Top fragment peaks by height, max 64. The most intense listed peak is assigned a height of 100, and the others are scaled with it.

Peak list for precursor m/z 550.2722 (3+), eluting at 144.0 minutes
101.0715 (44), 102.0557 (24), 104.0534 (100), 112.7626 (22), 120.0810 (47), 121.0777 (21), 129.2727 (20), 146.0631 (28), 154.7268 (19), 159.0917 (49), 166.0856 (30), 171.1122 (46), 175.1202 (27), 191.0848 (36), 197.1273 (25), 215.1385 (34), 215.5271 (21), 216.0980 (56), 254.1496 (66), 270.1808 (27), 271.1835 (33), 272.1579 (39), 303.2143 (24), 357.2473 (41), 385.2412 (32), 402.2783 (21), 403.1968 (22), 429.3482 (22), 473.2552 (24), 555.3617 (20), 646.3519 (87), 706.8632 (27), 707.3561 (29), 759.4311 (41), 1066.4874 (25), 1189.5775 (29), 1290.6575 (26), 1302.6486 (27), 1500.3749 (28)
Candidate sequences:
1) MSQLDEWIEDVKR - firm, 99%
Chemical formula: C71H113N19O24S; Bond coverage: 8 of 12; Measured neutral mass: 1647.795 Da; Order not fixed by the main ion series: M1-Q3, D5-E6, E9-D10
Annotation: 101.0715: Imm-Q; 102.0557: Imm-E; 104.0534: Imm-M; 159.0917: Imm-W; 175.1202: y1; 191.0848: a2; 303.2143: y2; 402.2783: y3; 473.2552: y7++; 646.3519: y5; 706.8632: y11-H2O++; 707.3561: y11-NH3++; 759.4311: y6; 1189.5775: y9; 1302.6486: y10

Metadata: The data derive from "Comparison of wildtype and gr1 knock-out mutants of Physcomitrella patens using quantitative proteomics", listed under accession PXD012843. Sample from Physcomitrium patens. Sample details: material: protonema; treatment: low light; mixed genotypes: wild type background (plastid roGFP2 sensor line) and gr1 knockout. Digestion enzyme: trypsin. Measured on Q Exactive (HCD).